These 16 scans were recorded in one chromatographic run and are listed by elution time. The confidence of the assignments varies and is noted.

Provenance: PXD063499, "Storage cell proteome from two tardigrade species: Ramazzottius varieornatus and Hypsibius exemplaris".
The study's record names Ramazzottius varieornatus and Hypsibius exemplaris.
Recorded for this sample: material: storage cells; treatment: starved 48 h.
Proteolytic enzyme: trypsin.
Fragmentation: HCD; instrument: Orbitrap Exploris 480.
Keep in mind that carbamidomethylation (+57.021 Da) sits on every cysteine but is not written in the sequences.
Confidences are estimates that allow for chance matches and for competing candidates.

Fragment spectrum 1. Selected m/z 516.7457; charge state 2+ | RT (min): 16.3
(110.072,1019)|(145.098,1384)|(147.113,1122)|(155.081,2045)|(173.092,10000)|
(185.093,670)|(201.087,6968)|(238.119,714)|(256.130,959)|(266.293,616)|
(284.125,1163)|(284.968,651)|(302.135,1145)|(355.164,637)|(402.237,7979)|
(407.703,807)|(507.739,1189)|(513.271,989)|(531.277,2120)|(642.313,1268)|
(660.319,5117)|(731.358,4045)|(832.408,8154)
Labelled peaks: y1 (147.11) | a2 (173.09) | int. PS (185.09) | b2 (201.09) | int. PSA-H2O (238.12) | int. PSA (256.13) | b3-H2O (284.13) | b3 (302.14) | b4-H2O (355.16) | y4 (402.24) | y8-H2O²⁺ (407.70) | precursor-H2O²⁺ (507.74) | y5-H2O (513.27) | y5 (531.28) | y6-H2O (642.31) | y6 (660.32) | y7 (731.36) | y8 (832.41)
Peptide: AETAEEPSAK
ID confidence: near certain
Other possibilities: none
Theoretical neutral mass: 1031.4771 Da
Bond coverage: 6 of 9
Residues whose order the peaks leave open: A1-E2, P7-A9

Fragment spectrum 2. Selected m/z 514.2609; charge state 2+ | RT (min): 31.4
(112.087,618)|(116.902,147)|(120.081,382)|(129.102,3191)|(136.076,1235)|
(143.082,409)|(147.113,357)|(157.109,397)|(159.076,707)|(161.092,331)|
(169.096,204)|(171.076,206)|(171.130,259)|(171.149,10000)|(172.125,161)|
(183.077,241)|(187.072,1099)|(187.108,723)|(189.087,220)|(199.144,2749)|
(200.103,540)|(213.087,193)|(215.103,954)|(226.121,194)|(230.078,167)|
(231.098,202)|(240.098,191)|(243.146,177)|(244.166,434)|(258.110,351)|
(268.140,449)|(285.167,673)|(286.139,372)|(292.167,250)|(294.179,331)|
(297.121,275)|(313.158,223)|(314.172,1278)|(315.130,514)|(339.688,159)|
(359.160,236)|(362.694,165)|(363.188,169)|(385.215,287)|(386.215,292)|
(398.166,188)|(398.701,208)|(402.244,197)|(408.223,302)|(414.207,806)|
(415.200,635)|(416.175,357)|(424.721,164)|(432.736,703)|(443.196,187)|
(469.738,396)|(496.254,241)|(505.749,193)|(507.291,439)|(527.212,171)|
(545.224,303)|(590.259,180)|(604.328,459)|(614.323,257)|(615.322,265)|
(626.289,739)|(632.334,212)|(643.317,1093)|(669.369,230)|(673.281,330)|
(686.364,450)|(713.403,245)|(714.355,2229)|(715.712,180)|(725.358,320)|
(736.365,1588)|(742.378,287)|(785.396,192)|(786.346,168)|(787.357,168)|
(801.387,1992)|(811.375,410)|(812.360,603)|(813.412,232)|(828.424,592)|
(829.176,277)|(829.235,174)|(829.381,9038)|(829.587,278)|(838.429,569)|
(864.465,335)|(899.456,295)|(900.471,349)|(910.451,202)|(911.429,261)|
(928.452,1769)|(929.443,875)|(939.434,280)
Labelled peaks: no assignments
Peptide: no peptide assigned

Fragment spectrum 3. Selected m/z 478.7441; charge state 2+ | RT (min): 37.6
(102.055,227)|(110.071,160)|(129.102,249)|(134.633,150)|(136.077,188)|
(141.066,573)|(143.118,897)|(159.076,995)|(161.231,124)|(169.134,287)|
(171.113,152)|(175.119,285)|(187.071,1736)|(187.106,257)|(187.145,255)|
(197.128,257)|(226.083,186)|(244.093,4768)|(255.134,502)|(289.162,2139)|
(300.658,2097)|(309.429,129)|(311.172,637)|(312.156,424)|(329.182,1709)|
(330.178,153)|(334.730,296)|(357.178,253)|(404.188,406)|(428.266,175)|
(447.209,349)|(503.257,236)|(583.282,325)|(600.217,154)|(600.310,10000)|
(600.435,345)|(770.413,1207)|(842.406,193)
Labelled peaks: imm E (102.06) | int. GL-CO (143.12) | a2 (159.08) | int. PV-CO (169.13) | int. GL (171.11) | y1 (175.12) | b2 (187.07) | int. PV (197.13) | b3-H2O (226.08) | b3 (244.09) | y2 (289.16) | y5²⁺ (300.66) | int. PVD (312.16) | a4 (329.18) | b4 (357.18) | y3 (404.19) | y4 (503.26) | y5-NH3 (583.28) | y5 (600.31) | y7 (770.41)
Peptide: GEGLPVDNR
ID confidence: near certain
Other possibilities: none
Theoretical neutral mass: 955.4723 Da
Bond coverage: 7 of 8
Residues whose order the peaks leave open: G1-E2

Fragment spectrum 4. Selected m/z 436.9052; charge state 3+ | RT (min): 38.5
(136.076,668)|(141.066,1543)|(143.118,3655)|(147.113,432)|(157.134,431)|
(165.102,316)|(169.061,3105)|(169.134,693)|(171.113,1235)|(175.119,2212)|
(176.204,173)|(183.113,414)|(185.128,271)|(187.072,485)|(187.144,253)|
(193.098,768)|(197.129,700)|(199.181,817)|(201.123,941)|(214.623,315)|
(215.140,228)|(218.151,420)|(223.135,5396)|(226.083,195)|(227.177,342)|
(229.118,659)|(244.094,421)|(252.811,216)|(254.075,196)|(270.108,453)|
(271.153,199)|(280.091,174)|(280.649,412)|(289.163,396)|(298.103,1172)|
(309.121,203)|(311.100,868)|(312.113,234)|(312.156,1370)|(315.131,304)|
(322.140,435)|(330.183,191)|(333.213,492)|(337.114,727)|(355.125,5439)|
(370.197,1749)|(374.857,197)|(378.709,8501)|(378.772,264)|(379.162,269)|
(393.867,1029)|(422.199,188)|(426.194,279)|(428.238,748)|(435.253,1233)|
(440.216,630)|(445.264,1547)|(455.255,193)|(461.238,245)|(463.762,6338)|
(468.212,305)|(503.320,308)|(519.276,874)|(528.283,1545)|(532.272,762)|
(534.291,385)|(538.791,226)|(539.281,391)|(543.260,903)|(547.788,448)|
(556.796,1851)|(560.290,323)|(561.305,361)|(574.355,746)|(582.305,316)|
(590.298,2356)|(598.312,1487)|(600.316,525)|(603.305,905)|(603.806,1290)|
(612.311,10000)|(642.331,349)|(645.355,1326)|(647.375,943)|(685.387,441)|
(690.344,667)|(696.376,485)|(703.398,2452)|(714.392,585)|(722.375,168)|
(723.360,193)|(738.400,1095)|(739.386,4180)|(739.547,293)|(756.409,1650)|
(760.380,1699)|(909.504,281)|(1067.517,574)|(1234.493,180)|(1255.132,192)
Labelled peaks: int. T(-h2o)G (141.07) | int. GL-CO (143.12) | int. GE-H2O (169.06) | a2 (169.13) | int. GL (171.11) | y1 (175.12) | int. GE (187.07) | b2 (197.13) | y3-NH3²⁺ (214.62) | y3²⁺ (223.14) | int. GEG-H2O (226.08) | int. GEG (244.09) | int. T(-h2o)GE (270.11) | int. NR (271.15) | y4²⁺ (280.65) | int. PVD (312.16) | y5²⁺ (330.18) | y6-NH3²⁺ (370.20) | y6²⁺ (378.71) | y3-NH3 (428.24) | y7²⁺ (435.25) | b5 (440.22) | y3 (445.26) | y8²⁺ (463.76) | y9-H2O²⁺ (519.28) | y9²⁺ (528.28) | y4-NH3 (543.26) | y10-H2O²⁺ (547.79) | y10²⁺ (556.80) | y4 (560.29) | y11²⁺ (598.31) | y5-NH3 (642.33) | y6-H2O (738.40) | y6-NH3 (739.39) | y6 (756.41)
Peptide: LT(-h2o)GEGLPVDNRR
ID confidence: likely
Other possibilities: LTGE(-h2o)GLPVDNRR (long shot)
Positional isomers that this scan does not fully resolve.

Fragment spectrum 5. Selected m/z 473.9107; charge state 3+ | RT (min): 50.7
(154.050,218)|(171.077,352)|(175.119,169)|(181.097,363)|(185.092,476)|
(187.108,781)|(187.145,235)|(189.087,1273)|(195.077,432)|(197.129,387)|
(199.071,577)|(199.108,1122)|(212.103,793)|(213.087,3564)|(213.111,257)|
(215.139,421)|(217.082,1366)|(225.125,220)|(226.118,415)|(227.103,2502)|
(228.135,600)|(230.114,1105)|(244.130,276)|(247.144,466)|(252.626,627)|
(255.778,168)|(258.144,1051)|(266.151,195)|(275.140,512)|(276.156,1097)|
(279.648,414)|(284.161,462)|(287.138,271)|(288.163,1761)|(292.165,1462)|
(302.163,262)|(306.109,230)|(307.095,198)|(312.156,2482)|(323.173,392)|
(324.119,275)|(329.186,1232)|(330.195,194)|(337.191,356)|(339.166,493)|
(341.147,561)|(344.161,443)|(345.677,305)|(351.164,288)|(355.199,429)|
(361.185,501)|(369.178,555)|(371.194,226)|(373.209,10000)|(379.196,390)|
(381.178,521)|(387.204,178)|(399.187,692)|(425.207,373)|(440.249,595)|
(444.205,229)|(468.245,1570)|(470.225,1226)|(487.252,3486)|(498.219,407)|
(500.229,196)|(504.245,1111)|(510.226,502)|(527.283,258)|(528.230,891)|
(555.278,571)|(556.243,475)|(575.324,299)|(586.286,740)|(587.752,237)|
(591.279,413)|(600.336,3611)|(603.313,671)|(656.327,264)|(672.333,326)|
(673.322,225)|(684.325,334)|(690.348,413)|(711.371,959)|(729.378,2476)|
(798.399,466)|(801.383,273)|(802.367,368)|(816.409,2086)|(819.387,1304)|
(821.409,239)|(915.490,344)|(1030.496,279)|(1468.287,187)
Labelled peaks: int. PD-CO (185.09) | y3²⁺ (187.11) | int. SE-CO (189.09) | int. SE-H2O (199.07) | int. PE-CO (199.11) | int. NP (212.10) | int. PD (213.09) | int. SE (217.08) | int. PE (227.10) | int. LN (228.14) | y4²⁺ (244.13) | b4²⁺ (252.63) | y2-H2O (258.14) | b2-NH3 (275.14) | y2 (276.16) | b2 (292.17) | b5²⁺ (302.16) | int. PDV (312.16) | int. NPE (341.15) | b6²⁺ (345.68) | y3-H2O (355.20) | y3 (373.21) | int. PDVS (399.19) | int. KPDV (440.25) | y4-NH3 (470.23) | y4 (487.25) | b4 (504.25) | int. PDVSE (528.23) | y10-H2O²⁺ (555.28) | b5-NH3 (586.29) | y5 (600.34) | b5 (603.31) | b6-H2O (672.33) | b6-NH3 (673.32) | b6 (690.35) | y6-H2O (711.37) | y6 (729.38) | y7-H2O (798.40) | b7-H2O (801.38) | b7-NH3 (802.37) | y7 (816.41) | b7 (819.39) | y9 (1030.50)
Peptide: YKPDVSELNPEK with an M+1 precursor
ID confidence: near certain
Other possibilities: none
Theoretical neutral mass: 1417.7089 Da
Bond coverage: 9 of 11
Residues whose order the peaks leave open: Y1-K2, E11-K12

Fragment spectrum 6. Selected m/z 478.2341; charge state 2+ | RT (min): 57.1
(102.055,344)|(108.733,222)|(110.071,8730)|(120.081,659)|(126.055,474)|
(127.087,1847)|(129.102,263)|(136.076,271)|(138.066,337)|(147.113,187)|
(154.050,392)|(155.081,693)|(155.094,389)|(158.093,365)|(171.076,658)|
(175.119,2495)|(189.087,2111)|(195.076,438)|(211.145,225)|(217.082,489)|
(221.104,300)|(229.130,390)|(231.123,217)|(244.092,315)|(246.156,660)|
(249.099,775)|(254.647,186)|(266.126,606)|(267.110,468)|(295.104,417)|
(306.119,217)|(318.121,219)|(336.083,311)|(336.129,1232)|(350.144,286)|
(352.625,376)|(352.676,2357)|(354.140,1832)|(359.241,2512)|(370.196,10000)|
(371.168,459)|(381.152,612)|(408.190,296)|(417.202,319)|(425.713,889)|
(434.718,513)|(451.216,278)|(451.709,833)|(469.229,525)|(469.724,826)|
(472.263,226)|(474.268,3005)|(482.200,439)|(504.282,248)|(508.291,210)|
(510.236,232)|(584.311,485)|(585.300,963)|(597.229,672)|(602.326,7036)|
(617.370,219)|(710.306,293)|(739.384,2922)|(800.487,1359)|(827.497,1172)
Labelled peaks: imm E (102.06) | imm H (110.07) | y1-NH3 (158.09) | y1 (175.12) | a2 (189.09) | b2 (217.08) | y2-NH3 (229.13) | int. QD (244.09) | y2 (246.16) | int. EH-H2O (249.10) | int. HQ (266.13) | int. EH (267.11) | b3-H2O (336.13) | b3 (354.14) | y3 (359.24) | y6²⁺ (370.20) | int. HQD (381.15) | y7-H2O²⁺ (425.71) | y7²⁺ (434.72) | precursor-H2O²⁺ (469.23) | precursor-NH3²⁺ (469.72) | y4 (474.27) | b4 (482.20) | y5-H2O (584.31) | y5-NH3 (585.30) | b5 (597.23) | y5 (602.33) | b6 (710.31) | y6 (739.38)
Peptide: SEHQDIAR
ID confidence: near certain
Other possibilities: none
Theoretical neutral mass: 954.4519 Da
Bond coverage: 7 of 7
Residues whose order the peaks leave open: none

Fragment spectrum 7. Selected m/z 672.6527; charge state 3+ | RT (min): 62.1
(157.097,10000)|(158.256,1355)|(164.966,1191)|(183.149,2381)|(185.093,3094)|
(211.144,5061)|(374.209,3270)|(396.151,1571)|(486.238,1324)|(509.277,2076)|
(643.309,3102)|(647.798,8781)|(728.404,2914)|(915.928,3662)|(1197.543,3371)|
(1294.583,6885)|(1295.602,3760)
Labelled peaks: a2 (157.10) | int. PL-CO (183.15) | b2 (185.09) | int. PL (211.14) | int. PLY (374.21) | y16³⁺ (643.31) | y11²⁺ (647.80) | y15²⁺ (915.93) | y10 (1197.54) | y11 (1294.58)
Peptide: SPPLYYPPHDDNEELTK with an M+1 precursor
ID confidence: toss-up
Other possibilities: none

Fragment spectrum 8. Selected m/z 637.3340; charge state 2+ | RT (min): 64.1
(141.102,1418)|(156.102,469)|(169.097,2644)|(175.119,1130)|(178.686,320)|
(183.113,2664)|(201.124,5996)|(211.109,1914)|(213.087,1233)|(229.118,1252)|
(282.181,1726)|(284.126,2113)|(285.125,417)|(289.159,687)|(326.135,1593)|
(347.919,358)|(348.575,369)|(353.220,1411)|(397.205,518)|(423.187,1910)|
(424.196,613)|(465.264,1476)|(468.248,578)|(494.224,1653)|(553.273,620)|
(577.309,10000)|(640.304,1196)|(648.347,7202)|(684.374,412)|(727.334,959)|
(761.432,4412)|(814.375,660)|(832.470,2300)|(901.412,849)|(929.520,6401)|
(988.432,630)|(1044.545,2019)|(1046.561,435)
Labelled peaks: int. PA-CO (141.10) | int. PA (169.10) | y1 (175.12) | a2 (201.12) | b2-H2O (211.11) | int. DP (213.09) | b2 (229.12) | int. PAL (282.18) | int. DPA (284.13) | b3-H2O (326.14) | int. PALA (353.22) | b4-H2O (423.19) | y9²⁺ (465.26) | b5-H2O (494.22) | y5 (577.31) | y6 (648.35) | y7 (761.43) | y8 (832.47) | y9 (929.52) | y10 (1044.55)
Peptide: EVDPALAPYAAR with an M+1 precursor
ID confidence: near certain
Other possibilities: none
Theoretical neutral mass: 1271.6510 Da
Bond coverage: 7 of 11
Residues whose order the peaks leave open: E1-V2, P8-A11

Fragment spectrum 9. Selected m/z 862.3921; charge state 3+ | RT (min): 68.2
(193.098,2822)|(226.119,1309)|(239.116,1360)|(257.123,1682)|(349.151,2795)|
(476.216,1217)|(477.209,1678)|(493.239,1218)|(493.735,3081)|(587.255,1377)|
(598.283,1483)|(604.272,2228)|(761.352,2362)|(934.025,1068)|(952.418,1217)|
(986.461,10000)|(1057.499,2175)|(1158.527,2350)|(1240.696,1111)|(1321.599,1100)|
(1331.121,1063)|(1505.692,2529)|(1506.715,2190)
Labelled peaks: a2 (193.10) | int. QP (226.12) | int. QQ (257.12) | b3 (349.15) | int. QPSY (476.22) | b4 (477.21) | y9²⁺ (493.74) | y6 (598.28) | int. PSYQQ (604.27) | y7 (761.35) | b8 (952.42) | y9 (986.46) | y10 (1057.50) | y11 (1158.53) | y12 (1321.60) | y14 (1505.69)
Peptide: GYQQPSYQQPSYTAPQYGSSYGK
ID confidence: very likely
Other possibilities: none
Theoretical neutral mass: 2584.1506 Da
Bond coverage: 10 of 22
Residues whose order the peaks leave open: G1-Q3, P5-Q8, P10-S11, P15-Q16, G18-K23

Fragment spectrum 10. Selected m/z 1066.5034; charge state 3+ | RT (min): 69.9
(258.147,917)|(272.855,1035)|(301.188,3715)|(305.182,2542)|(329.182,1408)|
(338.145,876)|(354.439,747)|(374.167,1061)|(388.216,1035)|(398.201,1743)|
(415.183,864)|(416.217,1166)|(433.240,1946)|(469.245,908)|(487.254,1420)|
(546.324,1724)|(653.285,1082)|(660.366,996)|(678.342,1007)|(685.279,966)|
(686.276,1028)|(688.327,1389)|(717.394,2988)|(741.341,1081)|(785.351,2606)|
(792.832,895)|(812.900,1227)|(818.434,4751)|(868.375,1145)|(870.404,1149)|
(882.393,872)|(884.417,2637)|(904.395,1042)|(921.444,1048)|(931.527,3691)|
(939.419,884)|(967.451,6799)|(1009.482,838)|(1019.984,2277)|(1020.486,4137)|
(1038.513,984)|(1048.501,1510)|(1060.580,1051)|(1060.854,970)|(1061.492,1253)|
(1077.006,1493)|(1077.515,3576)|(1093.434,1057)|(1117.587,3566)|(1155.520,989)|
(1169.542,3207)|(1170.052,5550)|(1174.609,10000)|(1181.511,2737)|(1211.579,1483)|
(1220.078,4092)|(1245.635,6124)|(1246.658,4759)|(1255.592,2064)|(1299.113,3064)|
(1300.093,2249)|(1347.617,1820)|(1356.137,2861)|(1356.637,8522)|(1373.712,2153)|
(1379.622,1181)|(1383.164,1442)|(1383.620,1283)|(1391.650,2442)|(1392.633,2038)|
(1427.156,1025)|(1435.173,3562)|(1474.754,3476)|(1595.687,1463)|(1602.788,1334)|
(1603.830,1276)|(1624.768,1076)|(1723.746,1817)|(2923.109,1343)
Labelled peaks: int. SGL (258.15) | a4 (301.19) | y3 (305.18) | b4 (329.18) | int. NSAT (374.17) | b5-H2O (398.20) | b5 (416.22) | y4 (433.24) | b6-H2O (469.25) | b6 (487.25) | y5 (546.32) | y6 (660.37) | y14-H2O²⁺ (678.34) | b8 (688.33) | y7 (717.39) | b9-H2O (741.34) | y8 (818.43) | y18²⁺ (870.40) | y9 (931.53) | y21²⁺ (1019.98) | y21²⁺ 13C (1020.49) | y10 (1060.58) | y22²⁺ (1077.01) | y22²⁺ 13C (1077.52) | y11 (1117.59) | y24²⁺ (1169.54) | y24²⁺ 13C (1170.05) | y12 (1174.61) | y25-NH3²⁺ (1211.58) | y25²⁺ (1220.08) | y13 (1245.64) | y26²⁺ (1255.59) | y27²⁺ (1299.11) | y28-NH3²⁺ (1347.62) | y28²⁺ (1356.14) | y28²⁺ 13C (1356.64) | y14 (1373.71) | y29²⁺ (1391.65) | y30²⁺ (1435.17) | y15 (1474.75) | b17 (1595.69) | y17 (1602.79) | b19 (1723.75)
Peptide: ASGLSANSATGQNPTTDGATQAGGEITGNLQTGK with a sodium ion in place of a proton (+21.982 Da); the site is not settled
ID confidence: very likely
Other possibilities: none

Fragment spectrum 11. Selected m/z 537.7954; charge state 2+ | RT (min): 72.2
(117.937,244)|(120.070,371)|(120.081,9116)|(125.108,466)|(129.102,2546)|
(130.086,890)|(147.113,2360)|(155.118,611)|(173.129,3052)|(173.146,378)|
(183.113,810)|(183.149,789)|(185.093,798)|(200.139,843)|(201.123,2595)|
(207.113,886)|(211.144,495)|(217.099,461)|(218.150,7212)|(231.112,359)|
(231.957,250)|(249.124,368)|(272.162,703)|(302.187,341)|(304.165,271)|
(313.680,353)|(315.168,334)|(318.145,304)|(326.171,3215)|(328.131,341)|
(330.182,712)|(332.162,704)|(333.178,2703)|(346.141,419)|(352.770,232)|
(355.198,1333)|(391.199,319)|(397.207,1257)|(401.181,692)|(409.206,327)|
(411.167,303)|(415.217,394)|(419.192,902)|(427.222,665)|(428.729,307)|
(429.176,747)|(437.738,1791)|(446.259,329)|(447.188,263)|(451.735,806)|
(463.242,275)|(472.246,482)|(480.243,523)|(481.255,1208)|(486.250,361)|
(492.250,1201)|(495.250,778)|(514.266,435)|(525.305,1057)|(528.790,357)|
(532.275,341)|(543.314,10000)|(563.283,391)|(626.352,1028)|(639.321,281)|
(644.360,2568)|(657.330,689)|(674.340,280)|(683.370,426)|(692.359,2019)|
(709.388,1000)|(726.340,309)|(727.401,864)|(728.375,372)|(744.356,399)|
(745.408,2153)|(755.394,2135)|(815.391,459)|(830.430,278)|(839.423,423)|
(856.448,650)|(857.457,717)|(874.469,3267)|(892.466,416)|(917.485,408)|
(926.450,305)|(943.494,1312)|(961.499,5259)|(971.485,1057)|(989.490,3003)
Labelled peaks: imm F (120.08) | y1-H2O (129.10) | y1-NH3 (130.09) | y1 (147.11) | a2 (173.13) | b2-H2O (183.11) | int. PI-CO (183.15) | int. T(-h2o)T (185.09) | y2-H2O (200.14) | b2 (201.12) | int. PI (211.14) | y2 (218.15) | int. FT(-h2o) (231.11) | y5²⁺ (272.16) | y6-H2O²⁺ (313.68) | y3-H2O (315.17) | int. SFT(-h2o) (318.15) | int. PID (326.17) | b3-H2O (330.18) | int. FT(-h2o)T (332.16) | y3 (333.18) | y7-H2O²⁺ (355.20) | int. PIDA (397.21) | int. SFT(-h2o)T (419.19) | int. TPID (427.22) | y8-H2O²⁺ (428.73) | y8²⁺ (437.74) | y4 (446.26) | y9-H2O²⁺ (472.25) | y9²⁺ (481.26) | b5-H2O (514.27) | y5-H2O (525.31) | precursor-H2O²⁺ (528.79) | b5 (532.28) | y5 (543.31) | y6-H2O (626.35) | y6 (644.36) | y7-H2O (709.39) | y7 (727.40) | b8-H2O (839.42) | y8-H2O (856.45) | y8 (874.47) | y9-H2O (943.49) | y9 (961.50)
Peptide: LSFT(-h2o)TPIDAK
ID confidence: likely
Other possibilities: LSFTT(-h2o)PIDAK (long shot)
Positional isomers that this scan does not fully resolve.

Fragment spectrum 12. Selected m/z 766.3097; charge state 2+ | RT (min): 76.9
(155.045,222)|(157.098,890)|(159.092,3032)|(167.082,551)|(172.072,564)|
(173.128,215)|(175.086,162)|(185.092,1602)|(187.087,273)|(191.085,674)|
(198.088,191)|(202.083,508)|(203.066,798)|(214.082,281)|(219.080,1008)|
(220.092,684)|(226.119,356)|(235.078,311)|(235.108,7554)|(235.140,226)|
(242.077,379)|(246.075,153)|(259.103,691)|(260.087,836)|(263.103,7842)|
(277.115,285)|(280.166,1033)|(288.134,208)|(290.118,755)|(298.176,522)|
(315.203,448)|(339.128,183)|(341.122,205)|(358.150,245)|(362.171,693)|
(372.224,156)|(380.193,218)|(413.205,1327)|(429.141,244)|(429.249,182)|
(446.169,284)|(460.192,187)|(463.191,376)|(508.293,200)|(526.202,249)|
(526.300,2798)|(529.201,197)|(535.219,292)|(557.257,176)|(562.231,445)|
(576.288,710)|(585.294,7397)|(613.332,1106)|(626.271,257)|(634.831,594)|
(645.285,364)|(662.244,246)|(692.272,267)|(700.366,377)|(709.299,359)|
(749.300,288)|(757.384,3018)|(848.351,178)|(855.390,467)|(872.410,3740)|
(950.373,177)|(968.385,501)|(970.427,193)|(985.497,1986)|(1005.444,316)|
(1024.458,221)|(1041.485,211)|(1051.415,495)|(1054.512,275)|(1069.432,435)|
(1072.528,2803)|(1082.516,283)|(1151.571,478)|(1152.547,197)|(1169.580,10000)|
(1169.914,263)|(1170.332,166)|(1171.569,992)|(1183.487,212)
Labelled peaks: imm W (159.09) | a2 (191.09) | y2-H2O (202.08) | y2-NH3 (203.07) | b2 (219.08) | y2 (220.09) | b3-CH4SO (226.12) | y3-H2O (259.10) | y3-NH3 (260.09) | y3 (277.12) | b3 (290.12) | y4-NH3 (446.17) | y4 (463.19) | b6 (562.23) | y6-NH3 (662.24) | b7-NH3 (692.27) | b7 (709.30) | b8-NH3 (749.30) | b10-H2O (950.37) | b10 (968.39) | b11-H2O (1051.42) | b11 (1069.43)
Peptide: M(ox)AATGNFGSDTWGNS
ID confidence: near certain
Other possibilities: none
Theoretical neutral mass: 1530.6045 Da
Bond coverage: 8 of 14
Residues whose order the peaks leave open: M1-A2, T4-N6, G8-D10, N14-S15

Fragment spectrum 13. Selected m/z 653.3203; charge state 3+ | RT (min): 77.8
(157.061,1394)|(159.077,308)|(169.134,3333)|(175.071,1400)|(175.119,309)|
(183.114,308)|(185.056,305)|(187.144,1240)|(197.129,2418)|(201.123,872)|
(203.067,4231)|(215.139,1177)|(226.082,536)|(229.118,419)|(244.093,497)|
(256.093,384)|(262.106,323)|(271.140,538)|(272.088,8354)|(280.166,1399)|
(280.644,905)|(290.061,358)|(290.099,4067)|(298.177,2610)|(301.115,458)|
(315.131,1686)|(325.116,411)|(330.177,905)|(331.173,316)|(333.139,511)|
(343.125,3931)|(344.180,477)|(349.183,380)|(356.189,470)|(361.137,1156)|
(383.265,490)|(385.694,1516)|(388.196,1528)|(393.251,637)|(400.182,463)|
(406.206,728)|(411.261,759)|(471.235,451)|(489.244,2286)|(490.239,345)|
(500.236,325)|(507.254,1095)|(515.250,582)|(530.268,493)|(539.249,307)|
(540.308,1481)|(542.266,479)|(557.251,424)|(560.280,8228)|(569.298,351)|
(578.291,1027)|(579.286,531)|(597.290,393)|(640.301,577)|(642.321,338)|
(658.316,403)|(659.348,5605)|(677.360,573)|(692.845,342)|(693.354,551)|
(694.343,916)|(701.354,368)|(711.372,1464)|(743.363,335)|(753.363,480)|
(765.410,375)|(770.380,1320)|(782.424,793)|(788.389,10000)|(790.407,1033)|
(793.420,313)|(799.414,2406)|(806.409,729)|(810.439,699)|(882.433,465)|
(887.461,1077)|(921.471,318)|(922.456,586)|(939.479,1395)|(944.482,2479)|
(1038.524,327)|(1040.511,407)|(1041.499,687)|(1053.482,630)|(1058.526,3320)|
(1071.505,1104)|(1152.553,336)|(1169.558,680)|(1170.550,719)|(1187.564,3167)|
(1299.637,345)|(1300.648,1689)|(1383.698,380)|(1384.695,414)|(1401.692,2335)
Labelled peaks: no assignments
Peptide: none found

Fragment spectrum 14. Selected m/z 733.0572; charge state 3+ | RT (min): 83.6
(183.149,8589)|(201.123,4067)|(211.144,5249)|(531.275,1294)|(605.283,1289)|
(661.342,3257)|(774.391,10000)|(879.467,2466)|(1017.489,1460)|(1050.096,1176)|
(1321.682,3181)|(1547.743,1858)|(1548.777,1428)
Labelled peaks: int. PL-CO (183.15) | a2 (201.12) | int. PL (211.14) | y5 (531.28) | y12²⁺ (661.34) | y14²⁺ (774.39) | y16²⁺ (879.47) | y12 (1321.68) | y14 (1547.74)
Peptide: EVPLPIPEPIVTHQDPTGEK with an M+1 precursor
ID confidence: toss-up
Other possibilities: none

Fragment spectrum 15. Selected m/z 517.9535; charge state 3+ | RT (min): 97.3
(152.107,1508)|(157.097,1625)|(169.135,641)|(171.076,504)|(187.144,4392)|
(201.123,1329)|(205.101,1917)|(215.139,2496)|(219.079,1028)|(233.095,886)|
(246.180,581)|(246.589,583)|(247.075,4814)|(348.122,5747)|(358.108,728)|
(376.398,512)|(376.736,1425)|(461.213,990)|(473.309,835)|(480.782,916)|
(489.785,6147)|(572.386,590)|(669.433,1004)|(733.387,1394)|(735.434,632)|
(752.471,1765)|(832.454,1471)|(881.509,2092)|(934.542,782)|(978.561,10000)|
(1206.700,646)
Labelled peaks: a2 (187.14) | int. TM-CO (205.10) | b2 (215.14) | int. MD-CO (219.08) | int. TM (233.10) | y2 (246.18) | int. MD (247.08) | int. TMD (348.12) | y7²⁺ (376.74) | b4 (461.21) | y4 (473.31) | y9-H2O²⁺ (480.78) | y9²⁺ (489.79) | y5 (572.39) | y6 (669.43) | y7-NH3 (735.43) | y7 (752.47) | y8 (881.51) | y9 (978.56)
Peptide: LTMDLPET(-h2o)PVNLVK
ID confidence: very likely
Other possibilities: none
Theoretical neutral mass: 1550.8378 Da
Bond coverage: 9 of 13
Residues whose order the peaks leave open: L1-T2, M3-D4, N11-L12, V13-K14

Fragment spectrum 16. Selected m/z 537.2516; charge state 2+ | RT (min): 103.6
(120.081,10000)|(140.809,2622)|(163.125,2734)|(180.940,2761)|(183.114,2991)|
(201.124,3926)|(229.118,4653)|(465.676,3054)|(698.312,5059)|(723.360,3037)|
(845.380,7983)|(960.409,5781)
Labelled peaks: imm F (120.08) | a2 (201.12) | b2 (229.12) | y5 (698.31) | y6 (845.38) | y7 (960.41)
Peptide: IDFGEW(diox)FK
ID confidence: long shot
Other possibilities: none